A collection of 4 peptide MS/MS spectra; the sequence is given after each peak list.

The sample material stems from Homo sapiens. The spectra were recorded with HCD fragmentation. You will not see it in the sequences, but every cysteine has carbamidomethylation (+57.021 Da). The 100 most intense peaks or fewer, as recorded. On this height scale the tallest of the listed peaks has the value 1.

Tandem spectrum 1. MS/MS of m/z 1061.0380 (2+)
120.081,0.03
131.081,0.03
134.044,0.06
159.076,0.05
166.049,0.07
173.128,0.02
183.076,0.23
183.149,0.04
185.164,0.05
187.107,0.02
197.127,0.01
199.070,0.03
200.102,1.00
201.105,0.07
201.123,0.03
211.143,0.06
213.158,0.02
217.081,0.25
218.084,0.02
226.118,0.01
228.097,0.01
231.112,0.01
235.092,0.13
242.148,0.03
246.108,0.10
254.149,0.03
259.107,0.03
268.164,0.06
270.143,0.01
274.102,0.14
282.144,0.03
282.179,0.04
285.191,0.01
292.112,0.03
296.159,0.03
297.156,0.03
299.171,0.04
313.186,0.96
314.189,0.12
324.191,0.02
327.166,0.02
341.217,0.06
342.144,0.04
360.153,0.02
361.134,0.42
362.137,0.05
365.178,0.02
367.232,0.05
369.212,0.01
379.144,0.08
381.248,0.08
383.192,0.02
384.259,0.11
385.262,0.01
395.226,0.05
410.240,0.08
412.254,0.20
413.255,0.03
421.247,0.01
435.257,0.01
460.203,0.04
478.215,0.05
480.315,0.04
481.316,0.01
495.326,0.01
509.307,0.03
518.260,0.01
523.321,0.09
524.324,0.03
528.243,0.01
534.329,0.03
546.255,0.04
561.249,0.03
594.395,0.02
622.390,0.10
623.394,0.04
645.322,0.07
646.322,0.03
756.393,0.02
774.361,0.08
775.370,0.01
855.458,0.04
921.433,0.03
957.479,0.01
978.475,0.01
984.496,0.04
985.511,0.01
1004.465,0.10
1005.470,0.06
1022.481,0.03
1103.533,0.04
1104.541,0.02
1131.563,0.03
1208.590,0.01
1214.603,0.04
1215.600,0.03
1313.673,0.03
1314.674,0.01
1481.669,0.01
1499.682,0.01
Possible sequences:
1) AQLVPLPPSTYVEFTVSGTD (99%)
Modifications: none | Formula: C97H149N21O32 | Precursor neutral mass: 2120.061 Da
Annotated peaks: 134.04: y1, 235.09: y2, 292.11: y3, 379.14: y4, 478.22: y5, 1499.68: y14, 200.10: b2, 313.19: b3, 412.25: b4, 509.31: b5, 622.39: b6, 217.08: y2-H2O, 274.10: y3-H2O, 361.13: y4-H2O, 460.20: y5-H2O, 561.25: y6-H2O, 1481.67: y14-H2O, 183.08: b2-NH3, 296.16: b3-NH3, 395.23: b4-NH3, 285.19: a3, 384.26: a4, 594.40: a6, 131.08: int(GT-CO), 159.08: int(GT), 173.13: int(TV-CO), 183.15: int(PL-CO), 185.16: int(LV-CO), 187.11: int(VS), 197.13: int(VP), 201.12: int(TV), 211.14: int(PL), 213.16: int(LV), 228.10: int(SGT-H2O), 242.15: int(QL), 246.11: int(SGT), 282.14: int(PPS), 341.22: int(QLV), 383.19: int(PPST), 546.26: int(PPSTY), 645.32: int(PPSTYV), 120.08: imm(F), 201.11: b2 M+1, 218.08: y2-H2O M+1, 314.19: b3 M+1, 362.14: y4-H2O M+1, 385.26: a4 M+1, 413.26: b4 M+1, 623.39: b6 M+1, 646.32: int(PPSTYV) M+1

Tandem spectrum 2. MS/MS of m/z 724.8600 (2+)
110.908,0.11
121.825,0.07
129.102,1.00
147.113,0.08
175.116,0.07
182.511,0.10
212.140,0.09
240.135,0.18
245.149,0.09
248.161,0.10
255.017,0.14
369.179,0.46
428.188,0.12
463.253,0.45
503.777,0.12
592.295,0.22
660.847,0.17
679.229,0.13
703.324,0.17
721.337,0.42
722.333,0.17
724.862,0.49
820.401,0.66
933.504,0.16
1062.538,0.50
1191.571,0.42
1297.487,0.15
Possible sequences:
1) (+42.01)-SKEELVEESQTK (99%)
Modifications: acetylation on the N-terminus | Formula: C60H101N15O26 | Precursor neutral mass: 1447.705 Da
Annotated peaks: 147.11: y1, 248.16: y2, 463.25: y4, 592.30: y5, 721.34: y6, 820.40: y7, 933.50: y8, 1062.54: y9, 1191.57: y10, 129.10: y1-H2O, 703.32: y6-H2O, 240.14: b2-H2O, 369.18: b3-H2O, 724.86: p++

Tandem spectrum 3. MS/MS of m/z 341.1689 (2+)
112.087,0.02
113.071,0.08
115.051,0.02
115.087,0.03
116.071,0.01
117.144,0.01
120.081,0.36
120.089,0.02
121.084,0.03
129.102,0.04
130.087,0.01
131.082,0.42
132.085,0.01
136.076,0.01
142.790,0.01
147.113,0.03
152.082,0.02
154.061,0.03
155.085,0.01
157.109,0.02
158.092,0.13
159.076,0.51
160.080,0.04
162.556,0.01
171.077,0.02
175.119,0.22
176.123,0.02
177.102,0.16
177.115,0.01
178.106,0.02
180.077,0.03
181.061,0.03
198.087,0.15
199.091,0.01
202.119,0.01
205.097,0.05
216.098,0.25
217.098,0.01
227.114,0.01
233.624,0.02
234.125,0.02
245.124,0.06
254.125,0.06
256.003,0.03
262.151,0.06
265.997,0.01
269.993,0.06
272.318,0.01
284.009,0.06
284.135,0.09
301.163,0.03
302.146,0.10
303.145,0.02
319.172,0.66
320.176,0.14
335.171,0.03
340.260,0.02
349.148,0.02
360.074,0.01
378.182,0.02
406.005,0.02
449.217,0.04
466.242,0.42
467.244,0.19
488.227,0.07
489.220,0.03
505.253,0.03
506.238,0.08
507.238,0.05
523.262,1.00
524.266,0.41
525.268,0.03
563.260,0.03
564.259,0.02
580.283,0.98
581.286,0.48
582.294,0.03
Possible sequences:
1) TGGFGSR (99%)
Modifications: none | Formula: C28H44N10O10 | Precursor neutral mass: 680.323 Da
Annotated peaks: 175.12: y1, 262.15: y2, 319.17: y3, 466.24: y4, 233.62: y4++, 523.26: y5, 580.28: y6, 159.08: b2, 216.10: b3, 157.11: y1-H2O, 158.09: y1-NH3, 245.12: y2-NH3, 301.16: y3-H2O, 302.15: y3-NH3, 449.22: y4-NH3, 505.25: y5-H2O, 506.24: y5-NH3, 563.26: y6-NH3, 198.09: b3-H2O, 131.08: a2, 115.05: int(GG), 177.10: int(GF-CO), 205.10: int(GF), 349.15: int(GFGS), 112.09: imm(R-NH3), 120.08: imm(F), 121.08: imm(F) M+1, 132.09: a2 M+1, 160.08: b2 M+1, 176.12: y1 M+1, 178.11: int(GF-CO) M+1, 199.09: b3-H2O M+1, 320.18: y3 M+1, 467.24: y4 M+1, 507.24: y5-NH3 M+1, 524.27: y5 M+1, 525.27: y5 M+2, 564.26: y6-NH3 M+1, 581.29: y6 M+1, 582.29: y6 M+2

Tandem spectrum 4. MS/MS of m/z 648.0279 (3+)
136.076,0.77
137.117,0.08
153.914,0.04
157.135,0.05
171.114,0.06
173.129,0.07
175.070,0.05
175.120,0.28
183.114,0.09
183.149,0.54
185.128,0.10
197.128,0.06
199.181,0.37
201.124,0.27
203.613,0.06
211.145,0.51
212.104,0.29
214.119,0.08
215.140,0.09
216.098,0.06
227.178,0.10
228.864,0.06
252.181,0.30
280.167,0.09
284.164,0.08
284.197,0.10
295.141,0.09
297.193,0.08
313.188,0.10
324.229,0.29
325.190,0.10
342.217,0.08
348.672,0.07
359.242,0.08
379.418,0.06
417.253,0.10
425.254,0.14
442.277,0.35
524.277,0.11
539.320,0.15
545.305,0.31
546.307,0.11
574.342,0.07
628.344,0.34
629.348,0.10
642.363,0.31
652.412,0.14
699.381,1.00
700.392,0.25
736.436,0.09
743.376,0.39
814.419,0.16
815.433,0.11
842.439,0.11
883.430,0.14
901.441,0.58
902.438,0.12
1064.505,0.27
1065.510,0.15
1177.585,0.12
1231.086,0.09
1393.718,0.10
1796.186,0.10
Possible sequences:
1) LLPILSQIYSDGPGEALR (99%)
Modifications: none | Formula: C88H144N22O27 | Precursor neutral mass: 1941.062 Da
Annotated peaks: 175.12: y1, 359.24: y3, 545.31: y5, 642.36: y6, 699.38: y7, 901.44: y9, 1064.51: y10, 1177.59: y11, 227.18: b2, 324.23: b3, 342.22: y3-NH3, 883.43: y9-H2O, 199.18: a2, 157.14: int(AL-CO), 173.13: int(LS-CO), 183.11: int(LS-H2O), 183.15: int(LP-CO), 185.13: int(AL), 201.12: int(LS), 211.15: int(LP), 212.10: int(GPG), 216.10: int(SQ), 539.32: int(PILSQ), 136.08: imm(Y), 546.31: y5 M+1, 902.44: y9 M+1, 1065.51: y10 M+1